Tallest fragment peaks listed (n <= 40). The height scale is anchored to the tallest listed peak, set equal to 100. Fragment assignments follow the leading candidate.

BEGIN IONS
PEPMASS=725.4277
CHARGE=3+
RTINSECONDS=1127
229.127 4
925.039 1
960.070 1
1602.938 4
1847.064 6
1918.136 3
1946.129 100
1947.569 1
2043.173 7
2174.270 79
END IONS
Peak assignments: 1602.94 (b15), 1847.06 (b17 +PF), 1946.13 (b18 +V), 2043.17 (b19 +P), 1918.14 (a18), 2174.27 (precursor)
Rank 1: VSGFIKKIGYNPKAVPFVPI
Estimated confidence: toss-up
Next best: nothing close
Neutral mass: 2173.261 Da

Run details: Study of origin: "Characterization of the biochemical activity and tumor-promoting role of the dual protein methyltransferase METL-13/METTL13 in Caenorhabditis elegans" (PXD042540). Biological source: Caenorhabditis elegans. Protein cleavage by Glu-C.